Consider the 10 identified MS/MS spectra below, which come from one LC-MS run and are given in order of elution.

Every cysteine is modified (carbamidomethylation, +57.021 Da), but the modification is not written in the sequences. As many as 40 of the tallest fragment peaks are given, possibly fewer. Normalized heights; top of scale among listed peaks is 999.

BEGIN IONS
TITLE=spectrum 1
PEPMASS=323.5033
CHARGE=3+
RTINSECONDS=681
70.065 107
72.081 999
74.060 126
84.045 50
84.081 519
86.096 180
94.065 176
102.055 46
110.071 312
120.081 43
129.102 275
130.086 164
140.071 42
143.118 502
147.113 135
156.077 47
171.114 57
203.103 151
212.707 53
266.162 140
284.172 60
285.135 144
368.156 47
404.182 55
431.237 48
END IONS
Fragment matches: y1 147.11 | y1++ 74.06 | y2 284.17 | y3 431.24 | b2 171.11 | y1-H2O 129.10 | y1-NH3 130.09 | y2-H2O 266.16 | a2 143.12 | int HF 285.14 | int TEH 368.16 | V immonium 72.08 | E-H2O immonium 84.05 | K-NH3 immonium 84.08 | E immonium 102.06 | H immonium 110.07 | F immonium 120.08
Hits:
1. AVTEHFHK, 95%
Formula: C44H65N13O12 | Precursor mass error: +0.5 ppm | Intensity explained: 82% | Residues the ladder does not order: A1-V2, T3-H5

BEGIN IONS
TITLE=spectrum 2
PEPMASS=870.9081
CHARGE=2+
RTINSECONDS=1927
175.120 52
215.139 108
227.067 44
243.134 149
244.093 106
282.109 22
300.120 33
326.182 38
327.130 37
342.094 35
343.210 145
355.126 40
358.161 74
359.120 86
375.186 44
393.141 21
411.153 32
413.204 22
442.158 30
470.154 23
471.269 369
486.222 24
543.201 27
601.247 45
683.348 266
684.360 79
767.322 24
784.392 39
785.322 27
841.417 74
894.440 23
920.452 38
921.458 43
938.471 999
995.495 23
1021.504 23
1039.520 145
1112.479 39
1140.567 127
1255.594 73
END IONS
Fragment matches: y1 175.12 | y3 343.21 | y5 471.27 | y7 683.35 | y8 784.39 | y9 841.42 | y10 938.47 | y11 1039.52 | y12 1140.57 | y13 1255.59 | b2 243.13 | b3 358.16 | b4 486.22 | b5 601.25 | y3-NH3 326.18 | y10-H2O 920.45 | y11-H2O 1021.50 | a2 215.14 | int DQ 244.09 | int DQD 359.12 | y10-H2O isotope 921.46
Hits:
1. LEDQDTTPGTPDGAPAR, 99%
Formula: C71H113N21O30 | Precursor mass error: +3.1 ppm | Intensity explained: 83% | Species: Toxoplasma gondii | Residues the ladder does not order: L1-E2, P11-D12, G13-A14, P15-A16

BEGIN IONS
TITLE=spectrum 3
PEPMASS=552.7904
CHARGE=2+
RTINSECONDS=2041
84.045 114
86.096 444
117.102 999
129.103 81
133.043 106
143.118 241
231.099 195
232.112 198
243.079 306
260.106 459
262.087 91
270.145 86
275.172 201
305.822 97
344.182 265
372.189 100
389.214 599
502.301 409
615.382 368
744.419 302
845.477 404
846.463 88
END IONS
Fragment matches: y3 275.17 | y4 389.21 | y5 502.30 | y6 615.38 | y7 744.42 | y8 845.48 | b2 260.11 | y1-H2O 129.10 | y4-NH3 372.19 | a2 232.11 | int TE 231.10 | int CT 262.09 | int TEL 344.18 | E-H2O immonium 84.05 | L/I immonium 86.10 | C(cam) immonium 133.04
Hits:
1. VCTELINGAK, 99%
Formula: C46H81N13O16S | Precursor mass error: +1.6 ppm | Intensity explained: 70% | Species: Toxoplasma gondii | Residues the ladder does not order: V1-C2, G8-K10

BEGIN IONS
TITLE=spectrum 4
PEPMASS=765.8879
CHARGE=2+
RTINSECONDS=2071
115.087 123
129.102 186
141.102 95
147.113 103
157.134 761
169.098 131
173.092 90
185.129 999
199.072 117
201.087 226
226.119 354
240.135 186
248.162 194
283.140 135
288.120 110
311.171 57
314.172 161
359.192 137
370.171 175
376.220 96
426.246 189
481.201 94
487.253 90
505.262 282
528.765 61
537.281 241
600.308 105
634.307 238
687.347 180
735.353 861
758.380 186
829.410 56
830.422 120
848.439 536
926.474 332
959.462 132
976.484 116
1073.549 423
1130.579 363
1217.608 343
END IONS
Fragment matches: y1 147.11 | y2 248.16 | y3 376.22 | y4 505.26 | y5 634.31 | y6 735.35 | y7 848.44 | y9 1073.55 | y9++ 537.28 | y10 1130.58 | y11 1217.61 | b2 185.13 | b3 314.17 | y1-H2O 129.10 | y3-NH3 359.19 | y4-H2O 487.25 | y7-H2O 830.42 | y8-NH3 959.46 | y9-NH3++ 528.77 | a2 157.13 | int AE-CO 173.09 | int AE 201.09 | int PQ 226.12 | int GPQ 283.14 | int AES 288.12 | int SGPQ 370.17
Hits:
1. LAESGPQLTEEQTK, 99%
Formula: C64H107N17O26 | Precursor mass error: +2.6 ppm | Intensity explained: 79% | Species: Toxoplasma gondii | Residues the ladder does not order: L1-A2, P6-Q7

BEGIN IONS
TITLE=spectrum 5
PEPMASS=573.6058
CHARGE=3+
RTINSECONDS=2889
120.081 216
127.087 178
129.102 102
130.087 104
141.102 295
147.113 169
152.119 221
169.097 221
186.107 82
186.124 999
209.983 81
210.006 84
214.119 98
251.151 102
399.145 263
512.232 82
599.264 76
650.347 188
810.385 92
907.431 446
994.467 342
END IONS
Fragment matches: y1 147.11 | y5 650.35 | y6 810.39 | y7 907.43 | y8 994.47 | b2 214.12 | y1-H2O 129.10 | y1-NH3 130.09 | a2 186.12 | int HL 251.15 | int TCH 399.15 | int TCHL 512.23 | F immonium 120.08
Hits:
1. NVTCHLSPCFEQVK, 90%
Formula: C73H115N21O23S2 | Precursor mass error: +2.3 ppm | Intensity explained: 72% | Species: Toxoplasma gondii | Residues the ladder does not order: N1-V2, T3-L6, F10-V13

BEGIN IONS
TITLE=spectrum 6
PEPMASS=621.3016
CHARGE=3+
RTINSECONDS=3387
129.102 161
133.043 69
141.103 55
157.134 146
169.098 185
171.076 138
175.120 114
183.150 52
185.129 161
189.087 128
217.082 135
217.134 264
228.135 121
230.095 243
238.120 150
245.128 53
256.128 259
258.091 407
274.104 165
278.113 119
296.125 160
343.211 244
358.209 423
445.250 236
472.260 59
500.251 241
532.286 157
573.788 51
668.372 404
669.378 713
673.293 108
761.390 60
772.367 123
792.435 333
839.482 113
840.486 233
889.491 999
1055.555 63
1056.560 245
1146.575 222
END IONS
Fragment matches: y4 358.21 | y8 792.44 | y9 889.49 | y9++ 445.25 | y11 1146.58 | y11++ 573.79 | b2 217.08 | y1-H2O 129.10 | b3-H2O 296.13 | a2 189.09 | int SPA-H2O 238.12 | int SPA 256.13 | int PASPF 500.25 | int PPLSH 532.29 | C(cam) immonium 133.04
Hits:
1. ESPASPFPCPPLSHPGGK, 90%
Formula: C83H124N22O25S | Precursor mass error: +0.1 ppm | Intensity explained: 45% | Residues the ladder does not order: E1-S2, P3-F7, P8-C9, P11-H14, P15-K18

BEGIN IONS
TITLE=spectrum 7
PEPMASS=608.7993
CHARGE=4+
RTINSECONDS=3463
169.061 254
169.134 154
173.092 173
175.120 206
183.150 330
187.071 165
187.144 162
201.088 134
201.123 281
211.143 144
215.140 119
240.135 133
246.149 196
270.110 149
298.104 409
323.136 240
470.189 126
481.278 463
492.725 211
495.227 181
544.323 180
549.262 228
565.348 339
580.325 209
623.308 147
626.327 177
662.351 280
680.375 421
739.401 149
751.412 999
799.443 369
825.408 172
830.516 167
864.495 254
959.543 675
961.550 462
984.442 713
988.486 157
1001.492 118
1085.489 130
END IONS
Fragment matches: y4 565.35 | y5 680.38 | y6 751.41 | y7 864.50 | y8 961.55 | y8++ 481.28 | b2 187.07 | y11-NH3++ 623.31 | b2-H2O 169.06 | b3-H2O 298.10 | b5-H2O 470.19 | int AT 173.09 | int PL-CO 183.15 | int EA 201.09 | int PL 211.14 | int GDP 270.11 | int PTRVGD 626.33
Hits:
1. EGEATPTRVGDGEGDPLADYVRK, 90%
Formula: C102H162N30O39 | Precursor mass error: +2.7 ppm | Intensity explained: 49% | Residues the ladder does not order: E1-G2, E3-D15, Y20-K23

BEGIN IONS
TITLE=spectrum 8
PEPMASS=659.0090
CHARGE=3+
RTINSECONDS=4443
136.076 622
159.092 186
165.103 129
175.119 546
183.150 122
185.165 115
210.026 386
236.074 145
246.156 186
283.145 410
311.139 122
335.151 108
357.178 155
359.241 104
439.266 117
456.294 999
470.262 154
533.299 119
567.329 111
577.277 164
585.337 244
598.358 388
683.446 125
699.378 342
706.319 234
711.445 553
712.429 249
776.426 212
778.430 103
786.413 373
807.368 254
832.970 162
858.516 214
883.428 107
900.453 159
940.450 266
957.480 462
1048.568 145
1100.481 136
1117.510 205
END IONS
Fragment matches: y1 175.12 | y2 246.16 | y3 359.24 | y4 456.29 | y5 585.34 | y6 699.38 | y7 786.41 | y8 900.45 | y9 957.48 | y10 1117.51 | b6 598.36 | b7 711.45 | b8 858.52 | y4-NH3 439.27 | y5-H2O 567.33 | y8-NH3 883.43 | y9-NH3 940.45 | y10-NH3 1100.48 | a7 683.45 | int LGDA 357.18
Hits:
1. KLGDALLFCGNSNEPLAR, 99%
Formula: C85H139N25O27S | Precursor mass error: +3.0 ppm | Intensity explained: 58% | Species: Toxoplasma gondii | Residues the ladder does not order: K1-L6

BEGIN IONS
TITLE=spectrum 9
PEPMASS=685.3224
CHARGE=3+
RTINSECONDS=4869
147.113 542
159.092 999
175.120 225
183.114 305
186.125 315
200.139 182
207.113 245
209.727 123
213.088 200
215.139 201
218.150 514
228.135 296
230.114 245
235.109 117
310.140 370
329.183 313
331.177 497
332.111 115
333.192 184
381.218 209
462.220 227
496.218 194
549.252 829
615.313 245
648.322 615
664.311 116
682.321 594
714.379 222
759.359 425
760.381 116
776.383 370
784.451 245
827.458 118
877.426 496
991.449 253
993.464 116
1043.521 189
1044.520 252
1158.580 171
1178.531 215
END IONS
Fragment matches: y1 147.11 | y2 218.15 | y4 462.22 | y5 549.25 | y6 648.32 | y7 776.38 | y8 877.43 | y10 1178.53 | b2 186.13 | b3 333.19 | b6 682.32 | b9 991.45 | y2-H2O 200.14 | y3-H2O 329.18 | y7-NH3 759.36 | b6-H2O 664.31 | int FS-CO 207.11 | int DP 213.09 | int QV 228.14 | int TQ 230.11 | int FS 235.11 | int DPP 310.14 | int SDE 332.11 | int PPDW 496.22 | W immonium 159.09
Hits:
1. GKFSFDPPDWTQVSDEAK, 99%
Formula: C93H132N22O31 | Precursor mass error: +1.2 ppm | Intensity explained: 73% | Species: Toxoplasma gondii | Residues the ladder does not order: G1-K2, S4-D6, D15-E16

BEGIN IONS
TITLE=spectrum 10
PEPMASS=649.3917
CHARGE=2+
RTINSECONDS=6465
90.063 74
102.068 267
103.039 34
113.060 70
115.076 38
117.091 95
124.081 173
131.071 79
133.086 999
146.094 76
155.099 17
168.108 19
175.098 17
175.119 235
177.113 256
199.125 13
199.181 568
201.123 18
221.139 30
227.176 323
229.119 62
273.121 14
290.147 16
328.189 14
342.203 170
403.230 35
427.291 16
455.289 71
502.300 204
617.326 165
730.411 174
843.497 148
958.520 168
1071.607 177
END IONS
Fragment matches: y1 175.12 | y2 290.15 | y3 403.23 | y4 502.30 | y5 617.33 | y6 730.41 | y7 843.50 | y8 958.52 | y9 1071.61 | b2 227.18 | b4 455.29 | y2-NH3 273.12 | a2 199.18 | a4 427.29 | int LD-CO 201.12 | int LD 229.12 | int LDV 328.19 | int LLD 342.20
Hits:
1. ILLDLLDVLDR, 99%
Formula: C59H104N14O18 | Precursor mass error: +2.7 ppm | Intensity explained: 53% | Residues the ladder does not order: none

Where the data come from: The specimen is from Toxoplasma gondii RH. Tachyzoites grown in HFF with 160 µM biotin for 18 h, lysed in RIPA; streptavidin magnetic bead capture, stringent washes, on-bead trypsin digestion; nanoLC-MS/MS on CSH C18 (2 h gradient), Q Exactive HF. Sample conditions: strain: RH; material: tachyzoites (purified from human foreskin fibroblasts); treatment: biotin 160 µM; time: 18 h; medium: D10 medium on human foreskin fibroblasts; extract: streptavidin pull-down of biotinylated proteins, on-bead trypsin digest. The digestion used trypsin.